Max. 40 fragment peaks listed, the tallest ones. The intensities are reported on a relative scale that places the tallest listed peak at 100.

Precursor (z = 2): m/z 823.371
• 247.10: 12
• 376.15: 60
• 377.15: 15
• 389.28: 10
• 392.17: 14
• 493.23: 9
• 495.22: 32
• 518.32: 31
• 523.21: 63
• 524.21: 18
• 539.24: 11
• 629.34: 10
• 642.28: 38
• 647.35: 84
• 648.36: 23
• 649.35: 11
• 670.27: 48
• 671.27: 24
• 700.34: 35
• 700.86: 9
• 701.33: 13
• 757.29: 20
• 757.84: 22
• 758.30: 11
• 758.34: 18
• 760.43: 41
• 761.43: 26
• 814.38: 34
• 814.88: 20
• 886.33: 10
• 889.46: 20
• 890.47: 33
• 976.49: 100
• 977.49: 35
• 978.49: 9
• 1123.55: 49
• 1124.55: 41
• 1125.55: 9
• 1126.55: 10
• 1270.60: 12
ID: MDEFFSEIEETRL (99%)
Modifications: none
Chemical formula: C72H108N16O26S
Matched intensity: 84%
Species: Homo sapiens
Observed mass: 1644.727 Da
Order not fixed by the main ion series: M1-D2, T11-L13
Labelled peaks: 976.49 (y(8)), 647.35 (y(5)), 523.21 (b(4)), 376.15 (b(3)), 1123.55 (y(9)), 670.27 (b(5)), 1124.55 (y(9) isotope), 760.43 (y(6)), 642.28 (a(5)), 700.34 (y(11)++), 977.49 (y(8) isotope), 814.38 (p-H2O++), 495.22 (a(4)), 518.32 (y(4)), 761.43 (y(6) isotope), 671.27 (b(5) isotope), 648.36 (y(5) isotope), 757.84 (y(12)++ or b(12)++), 757.29 (b(6)), 889.46 (y(7)), 524.21 (b(4) isotope), 377.15 (b(3) isotope), 247.10 (b(2)), 1270.60 (y(10)), 629.34 (y(5)-H2O), 886.33 (b(7)), 389.28 (y(3))

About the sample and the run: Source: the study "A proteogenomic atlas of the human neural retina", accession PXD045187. Origin (species): Homo sapiens. The sample: material: neural retina; clinical group: healthy (no visual impairment). Enzyme: chymotrypsin. Which instrument? timsTOF Pro 2. Fragments were measured at unit resolution, so match them within 0.5 m/z.